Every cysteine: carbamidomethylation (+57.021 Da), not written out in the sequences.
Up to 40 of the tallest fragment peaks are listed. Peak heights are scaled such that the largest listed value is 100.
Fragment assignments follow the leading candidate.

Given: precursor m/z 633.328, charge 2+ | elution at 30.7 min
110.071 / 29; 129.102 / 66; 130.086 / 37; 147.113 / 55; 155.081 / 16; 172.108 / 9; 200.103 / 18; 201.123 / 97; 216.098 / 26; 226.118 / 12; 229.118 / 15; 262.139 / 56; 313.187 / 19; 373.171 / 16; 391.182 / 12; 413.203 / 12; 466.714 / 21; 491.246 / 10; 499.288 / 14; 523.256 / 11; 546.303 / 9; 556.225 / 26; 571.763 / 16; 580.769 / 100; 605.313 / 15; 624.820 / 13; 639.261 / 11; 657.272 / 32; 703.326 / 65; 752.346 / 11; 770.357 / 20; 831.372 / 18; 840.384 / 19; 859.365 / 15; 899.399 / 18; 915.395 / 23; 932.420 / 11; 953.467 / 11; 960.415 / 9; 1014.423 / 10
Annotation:
y1 +K	147.11
y4 +TNE	491.25
y6 +PD	703.33
y7 +H	840.38
y8 +L	953.47
b2 +QA	200.10
b3 +I	313.19
y1-18	129.10
y1-17	130.09
y3-17	373.17
b5-17	546.30
a2	172.11
p-17^2+	624.82
imm(H)	110.07
Candidate: QAILHPDTNEK
Estimated confidence: firm
Not ruled out: none
Elemental formula: C54H88N16O19
Explained intensity: 38%
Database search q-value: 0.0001
Protein match: Sidoreflexin (SFXN5, A0A3Q1MSZ0)
Position in protein: 92-102
Taxon: Bos taurus
Neutral mass: 1264.641 Da
Residues whose order the peaks leave open: Q1-A2, P6-D7, T8-E10

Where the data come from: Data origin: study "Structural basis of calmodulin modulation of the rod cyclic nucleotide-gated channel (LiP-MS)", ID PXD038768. The origin of the sample is Bos taurus. Experimental condition: material: rod outer segment membranes. Protein cleavage by trypsin. Instrument and fragmentation method: Orbitrap Exploris 480, HCD.